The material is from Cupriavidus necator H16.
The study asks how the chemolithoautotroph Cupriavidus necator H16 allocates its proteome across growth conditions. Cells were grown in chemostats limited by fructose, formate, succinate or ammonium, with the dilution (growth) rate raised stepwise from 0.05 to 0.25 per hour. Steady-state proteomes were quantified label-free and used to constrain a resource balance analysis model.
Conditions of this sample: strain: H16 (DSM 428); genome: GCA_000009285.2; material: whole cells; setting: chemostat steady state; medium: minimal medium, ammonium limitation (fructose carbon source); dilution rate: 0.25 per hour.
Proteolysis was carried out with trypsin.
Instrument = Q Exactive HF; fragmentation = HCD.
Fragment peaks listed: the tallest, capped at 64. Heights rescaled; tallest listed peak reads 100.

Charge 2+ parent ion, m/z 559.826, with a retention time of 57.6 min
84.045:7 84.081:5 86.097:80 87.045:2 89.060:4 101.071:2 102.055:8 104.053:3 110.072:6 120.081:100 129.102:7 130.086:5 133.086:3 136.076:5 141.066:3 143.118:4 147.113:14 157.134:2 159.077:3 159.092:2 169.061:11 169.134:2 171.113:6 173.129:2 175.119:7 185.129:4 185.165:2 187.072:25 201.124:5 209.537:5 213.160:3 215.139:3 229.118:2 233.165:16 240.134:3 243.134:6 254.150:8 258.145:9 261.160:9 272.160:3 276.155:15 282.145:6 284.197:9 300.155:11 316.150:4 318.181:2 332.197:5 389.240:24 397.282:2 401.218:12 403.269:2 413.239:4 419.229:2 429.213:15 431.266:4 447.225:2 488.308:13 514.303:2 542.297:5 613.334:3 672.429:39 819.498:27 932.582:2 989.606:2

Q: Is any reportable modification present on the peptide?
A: Modifications to report: none.

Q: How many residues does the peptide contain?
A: It contains 10 residues.

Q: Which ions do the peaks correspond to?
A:
imm F 120.081
imm L/I 86.097
y_6 672.429
y_7 819.498
b_2 187.072
y_3 389.240
internal LF-CO 233.165
b_4-H2O 429.213
y_2 276.155
y_1 147.113
y_4 488.308
b_3 300.155
b_2-H2O 169.061
internal LAV 284.197
y_2-H2O 258.145
internal LF 261.160
a_1 102.055
y_1-H2O 129.102
imm E-H2O 84.045
b_3-H2O 282.145
internal LE 243.134
internal GL 171.113
internal FLA 332.197
y_1-NH3 130.086
b_5-H2O 542.297
imm K-NH3 84.081
internal GL-CO 143.118
internal GLFL 431.266
internal AVLE 413.239
internal LA 185.129
internal LE-CO 215.139
b_6-H2O 613.334
a_3 272.160
a_2 159.077
internal VL 213.160
internal GLF 318.181
y_9 989.606
internal VL-CO 185.165
internal LA-CO 157.134
y_8 932.582
b_4 447.225
internal LAVL 397.282
a_4 419.229

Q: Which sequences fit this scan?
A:
1. EGLFLAVLEK | 0.99